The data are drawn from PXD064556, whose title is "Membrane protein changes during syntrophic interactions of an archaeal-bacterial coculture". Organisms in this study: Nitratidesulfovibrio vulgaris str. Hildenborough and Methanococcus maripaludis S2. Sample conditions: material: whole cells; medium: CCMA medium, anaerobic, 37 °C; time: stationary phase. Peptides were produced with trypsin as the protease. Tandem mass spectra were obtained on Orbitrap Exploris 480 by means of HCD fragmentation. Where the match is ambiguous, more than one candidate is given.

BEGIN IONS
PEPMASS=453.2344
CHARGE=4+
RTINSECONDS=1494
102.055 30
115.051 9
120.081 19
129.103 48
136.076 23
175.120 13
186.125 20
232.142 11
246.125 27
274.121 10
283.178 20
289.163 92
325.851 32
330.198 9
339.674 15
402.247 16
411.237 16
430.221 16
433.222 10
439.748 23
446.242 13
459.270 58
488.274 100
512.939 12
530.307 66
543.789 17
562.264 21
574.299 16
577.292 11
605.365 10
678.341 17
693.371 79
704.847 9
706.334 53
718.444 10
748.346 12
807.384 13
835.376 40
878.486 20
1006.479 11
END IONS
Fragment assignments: 175.120 y1 +R; 232.142 y2 +G; 289.163 y3 +G; 402.247 y4 +L; 459.270 y5 +G; 530.307 y6 +A; 693.371 y7 +Y; 411.237 y8^2+ +K; 878.486 y9 +G; 439.748 y9^2+; 488.274 y10^2+ +P; 325.851 y10^3+; 512.939 y14^3+; 274.121 b2 +SW; 430.221 b3 +R; 577.292 b4 +F; 706.334 b5 +E; 835.376 b6 +E; 543.789 y11-18^2+; 246.125 a2; 678.341 a5; 807.384 a6; 115.051 int(GG); 186.125 int(GK); 283.178 int(PGK); 433.222 int(RFE); 446.242 int(PGKY); 562.264 int(RFEE); 574.299 int(PGKYAG); 102.055 E immonium; 120.081 F immonium; 136.076 Y immonium
Putative IDs:
- SWRFEEPGKYAGLGGR (99%)
Mods: none; Elemental formula: C82H120N24O23; Calculated mass: 1808.8958 Da; Error: +7.0 ppm; Cleavages seen: 14 of 15; Source protein: Aldehyde:ferredoxin oxidoreductase, tungsten-containing (aor, Q72CV4); Location: 13-28; Order not shown by the fragments: S1-W2